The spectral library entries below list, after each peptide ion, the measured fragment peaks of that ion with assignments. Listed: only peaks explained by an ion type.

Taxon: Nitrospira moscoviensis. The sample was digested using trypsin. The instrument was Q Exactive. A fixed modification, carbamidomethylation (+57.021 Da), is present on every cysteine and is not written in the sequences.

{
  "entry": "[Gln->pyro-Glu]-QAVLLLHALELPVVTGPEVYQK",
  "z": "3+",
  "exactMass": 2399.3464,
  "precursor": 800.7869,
  "ms2": [[169.133,59,"internal-PV-CO"],[173.127,5,"internal-VT-CO"],[197.128,49,"internal-PV"],[201.122,12,"internal-VT"],[209.103,5,"internal-HA"],[211.142,11,"internal-LP"],[227.102,12,"internal-PE"],[257.158,7,"y2-H2O"],[258.143,12,"y2-NH3"],[275.169,12,"y2"],[284.123,18,"internal-GPE"],[292.127,14,"internal-YQ"],[296.195,8,"internal-PVV"],[322.186,7,"internal-LHA"],[326.170,21,"internal-PEV"],[355.197,7,"internal-VTGP"],[367.233,12,"a4"],[382.200,14,"y6++"],[383.192,7,"internal-GPEV"],[395.227,30,"b4"],[435.269,7,"internal-LLHA"],[438.231,36,"y3"],[451.229,14,"internal-HALE"],[508.308,29,"b5"],[536.311,8,"b10++"],[537.301,16,"y4"],[621.393,6,"b6"],[758.451,26,"b7"],[763.392,27,"y6"],[820.414,42,"y7"],[829.488,44,"b8"],[921.467,40,"y8"],[942.578,33,"b9"],[1020.535,30,"y9"],[1071.614,100,"b10"],[1119.591,8,"y10"],[1184.699,74,"b11"],[1216.656,7,"y11"],[1380.811,11,"b13"]]
}
Assignment confidence: secure

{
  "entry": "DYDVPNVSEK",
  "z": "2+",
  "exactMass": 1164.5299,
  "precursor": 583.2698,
  "ms2": [[84.045,8,"imm. E-H2O"],[84.081,12,"imm. K-NH3"],[88.040,4,"a1"],[129.102,12,"y1-H2O"],[130.086,7,"y1-NH3"],[136.075,38,"imm. Y"],[147.112,12,"y1"],[187.107,5,"internal-VS"],[212.102,23,"internal-PN"],[251.101,100,"a2"],[279.097,28,"b2"],[311.171,15,"internal-VPN"],[363.185,16,"y3"],[394.123,24,"b3"],[673.350,48,"y6"]]
}
Assignment confidence: secure

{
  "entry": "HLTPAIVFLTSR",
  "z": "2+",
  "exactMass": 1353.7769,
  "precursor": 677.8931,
  "ms2": [[110.071,80,"imm. H"],[112.087,3,"imm. R-NH3"],[120.080,5,"imm. F"],[157.133,39,"internal-AI-CO"],[169.096,5,"internal-PA"],[175.119,12,"y1"],[185.128,7,"internal-AI"],[213.159,5,"internal-IV"],[215.138,6,"internal-LT"],[223.154,70,"a2"],[251.149,100,"b2"],[282.179,6,"internal-PAI"],[352.196,15,"b3"],[381.247,4,"internal-PAIV"],[528.315,3,"internal-PAIVF"],[623.344,5,"y5"],[722.407,6,"y6"],[835.490,5,"y7"],[1003.590,57,"y9"],[1086.614,4,"y10-H2O"],[1087.603,3,"y10-NH3"],[1104.637,40,"y10"],[1217.713,10,"y11"]]
}
Assignment confidence: secure

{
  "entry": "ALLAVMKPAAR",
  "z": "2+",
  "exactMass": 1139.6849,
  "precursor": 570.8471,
  "ms2": [[84.081,14,"imm. K-NH3"],[86.097,100,"imm. L/I"],[157.133,64,"a2"],[175.120,14,"y1"],[185.128,79,"b2"],[298.212,34,"b3"],[369.249,16,"b4"],[414.243,32,"y4"],[422.243,15,"y8++"],[542.341,36,"y5"],[673.383,58,"y6"],[772.442,52,"y7"],[843.471,33,"y8"],[956.561,20,"y9"]]
}
Assignment confidence: secure

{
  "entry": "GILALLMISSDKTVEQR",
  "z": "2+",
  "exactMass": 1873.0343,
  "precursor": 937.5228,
  "ms2": [[143.117,27,"a2"],[171.111,18,"b2"],[175.118,37,"y1"],[185.127,15,"internal-LA"],[284.195,83,"b3"],[298.211,18,"internal-ILA"],[303.176,52,"y2"],[327.237,16,"a4"],[355.234,100,"b4"],[440.323,28,"a5"],[468.319,66,"b5"],[531.293,17,"y4"],[581.398,22,"b6"],[647.317,15,"y11++"],[712.444,16,"b7"],[760.429,67,"y6"],[962.486,43,"y8"],[1049.521,88,"y9"],[1162.598,46,"y10"],[1293.641,99,"y11"],[1406.719,56,"y12"]]
}
Assignment confidence: secure